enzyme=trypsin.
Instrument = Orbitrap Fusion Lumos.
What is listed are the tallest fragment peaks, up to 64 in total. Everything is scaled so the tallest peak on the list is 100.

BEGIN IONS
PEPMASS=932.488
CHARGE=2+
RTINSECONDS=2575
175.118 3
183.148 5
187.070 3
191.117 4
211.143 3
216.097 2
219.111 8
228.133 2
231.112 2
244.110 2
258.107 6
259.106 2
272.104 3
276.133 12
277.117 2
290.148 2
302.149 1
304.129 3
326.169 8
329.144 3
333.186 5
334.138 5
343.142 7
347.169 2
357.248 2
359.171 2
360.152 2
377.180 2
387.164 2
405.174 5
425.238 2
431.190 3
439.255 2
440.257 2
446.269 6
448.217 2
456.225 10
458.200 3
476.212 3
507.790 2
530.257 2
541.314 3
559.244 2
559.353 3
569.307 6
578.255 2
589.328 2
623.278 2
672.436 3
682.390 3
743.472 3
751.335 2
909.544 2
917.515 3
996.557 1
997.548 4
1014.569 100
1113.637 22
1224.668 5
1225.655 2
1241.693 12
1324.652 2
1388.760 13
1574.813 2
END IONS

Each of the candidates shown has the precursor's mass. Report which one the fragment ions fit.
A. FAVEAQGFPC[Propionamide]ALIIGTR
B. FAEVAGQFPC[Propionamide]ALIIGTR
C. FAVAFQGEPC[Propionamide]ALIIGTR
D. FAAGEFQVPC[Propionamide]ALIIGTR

Choose D, FAAGEFQVPC[Propionamide]ALIIGTR. Looking at matched b and y ions, we get 10 for A, 10 for B, 10 for C and 19 for D.

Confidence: 90%
Assigned peaks: 175.118 is y1; 333.186 is y3; 446.269 is y4; 559.353 is y5; 672.436 is y6; 743.472 is y7; 917.515 is y8; 1014.569 is y9; 507.790 is y9 2+; 1113.637 is y10; 1241.693 is y11; 1388.760 is y12; 1574.813 is y14; 219.111 is b2; 290.148 is b3; 347.169 is b4; 476.212 is b5; 623.278 is b6; 751.335 is b7; 996.557 is y9-H2O; 997.548 is y9-NH3; 1224.668 is y11-NH3; 458.200 is b5-H2O; 191.117 is a2; 448.217 is a5; 187.070 is int. GE; 228.133 is int. QV; 244.110 is int. PC[Propionamide]-CO; 258.107 is int. AGE; 259.106 is int. EF-H2O; 272.104 is int. PC[Propionamide]; 276.133 is int. FQ; 277.117 is int. EF; 329.144 is int. AAGE; 334.138 is int. GEF; 343.142 is int. PC[Propionamide]A; 359.171 is int. C[Propionamide]AL; 387.164 is int. EFQ-H2O; 405.174 is int. EFQ; 456.225 is int. PC[Propionamide]AL; 569.307 is int. PC[Propionamide]ALI; 682.390 is int. PC[Propionamide]ALII